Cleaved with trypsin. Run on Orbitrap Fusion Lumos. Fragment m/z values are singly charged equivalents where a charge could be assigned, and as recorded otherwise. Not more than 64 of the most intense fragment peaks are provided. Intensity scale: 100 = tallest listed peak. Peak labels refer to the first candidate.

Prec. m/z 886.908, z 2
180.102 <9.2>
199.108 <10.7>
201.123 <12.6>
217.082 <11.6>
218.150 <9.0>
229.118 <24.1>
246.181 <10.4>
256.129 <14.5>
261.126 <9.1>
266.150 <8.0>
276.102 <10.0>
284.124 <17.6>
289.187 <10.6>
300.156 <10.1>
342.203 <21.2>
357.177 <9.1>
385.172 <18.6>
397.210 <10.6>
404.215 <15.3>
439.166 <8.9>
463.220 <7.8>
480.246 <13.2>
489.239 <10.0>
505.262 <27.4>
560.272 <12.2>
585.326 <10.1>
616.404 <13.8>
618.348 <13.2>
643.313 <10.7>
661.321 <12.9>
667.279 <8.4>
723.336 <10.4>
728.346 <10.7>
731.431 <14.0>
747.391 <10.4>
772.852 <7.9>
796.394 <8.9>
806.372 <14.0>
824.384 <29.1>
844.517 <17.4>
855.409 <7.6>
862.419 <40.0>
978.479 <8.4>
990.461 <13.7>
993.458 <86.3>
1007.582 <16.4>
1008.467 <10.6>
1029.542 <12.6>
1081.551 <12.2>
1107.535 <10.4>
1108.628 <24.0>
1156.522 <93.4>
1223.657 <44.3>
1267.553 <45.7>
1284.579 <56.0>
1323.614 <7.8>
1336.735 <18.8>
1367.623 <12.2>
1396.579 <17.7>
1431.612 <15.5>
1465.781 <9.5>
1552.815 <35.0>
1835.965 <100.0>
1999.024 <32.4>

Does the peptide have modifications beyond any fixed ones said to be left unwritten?
Yes (oxidation on M4).

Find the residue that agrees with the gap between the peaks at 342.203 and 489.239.
The gap amounts to 147.036; the matching residue is methionine (M) with oxidation at residue mass 147.035.

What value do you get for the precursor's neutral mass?
Result 1771.801 Da; calc: (m/z − 1.00728) × 2.

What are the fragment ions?
y2 (218.15), y3 (289.19), y4 (404.22), y5 (505.26), y6 (618.35), y7 (747.39), y8 (862.42), y9 (993.46), y10 (1156.52), y11 (1284.58), y12 (1431.61), y13^2 (772.85), b2 (229.12), b3 (342.20), b4 (489.24), y11-NH3 (1267.55), y12-CH4SO (1367.62), a2 (201.12), int. TD (217.08), int. IM(+15.99) (261.13), int. M(+15.99)Q (276.10), int. M(+15.99)QY (439.17)

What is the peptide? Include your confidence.
LDIM(+15.99)QYMDELTDAAK
Match confidence: 0.99